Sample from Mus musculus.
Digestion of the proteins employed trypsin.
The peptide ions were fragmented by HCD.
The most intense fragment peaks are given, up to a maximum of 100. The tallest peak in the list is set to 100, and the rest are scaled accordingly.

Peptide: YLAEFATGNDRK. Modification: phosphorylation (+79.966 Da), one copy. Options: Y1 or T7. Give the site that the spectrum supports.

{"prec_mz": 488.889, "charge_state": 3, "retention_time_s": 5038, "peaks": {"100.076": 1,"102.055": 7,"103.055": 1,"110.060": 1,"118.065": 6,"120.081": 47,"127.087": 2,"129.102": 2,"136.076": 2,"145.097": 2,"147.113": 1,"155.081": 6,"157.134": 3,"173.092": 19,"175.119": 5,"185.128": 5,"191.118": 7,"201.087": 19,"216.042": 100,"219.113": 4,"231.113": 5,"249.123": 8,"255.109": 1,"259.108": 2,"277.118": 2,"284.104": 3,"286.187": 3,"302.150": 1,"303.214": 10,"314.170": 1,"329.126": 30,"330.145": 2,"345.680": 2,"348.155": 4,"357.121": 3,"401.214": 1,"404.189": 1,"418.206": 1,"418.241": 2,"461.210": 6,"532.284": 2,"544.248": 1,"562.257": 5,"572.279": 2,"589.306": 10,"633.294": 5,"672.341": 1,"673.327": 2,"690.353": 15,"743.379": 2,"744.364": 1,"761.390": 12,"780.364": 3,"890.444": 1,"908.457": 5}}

With the modification on Y1 there is a fit to y6 at 690.353, y7 at 761.390 and y8 at 908.457; with it on T7 there is not. Y1 bears the modification, and the peptide is Y[Phospho]LAEFATGNDRK.

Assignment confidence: very strong, 98%
Assigned peaks: 102.06 -> imm(E); 120.08 -> imm(F); 129.10 -> y1-H2O; 136.08 -> imm(Y); 145.10 -> int. AT-CO; 147.11 -> y1; 155.08 -> int. AT-H2O; 157.13 -> int. LA-CO; 173.09 -> int. AT; 185.13 -> int. LA; 191.12 -> int. FA-CO; 201.09 -> int. AE; 216.04 -> a1; 219.11 -> int. FA; 249.12 -> int. EF-CO; 259.11 -> int. EF-H2O; 277.12 -> int. EF; 286.19 -> y2-NH3; 303.21 -> y2; 314.17 -> int. LAE; 329.13 -> a2; 330.15 -> int. AEF-H2O; 345.68 -> y6^2; 348.16 -> int. AEF; 357.12 -> b2; 401.21 -> y3-NH3; 418.24 -> y3; 532.28 -> y4; 572.28 -> y5-NH3; 589.31 -> y5; 672.34 -> y6-H2O; 673.33 -> y6-NH3; 690.35 -> y6; 743.38 -> y7-H2O; 744.36 -> y7-NH3; 761.39 -> y7; 890.44 -> y8-H2O; 908.46 -> y8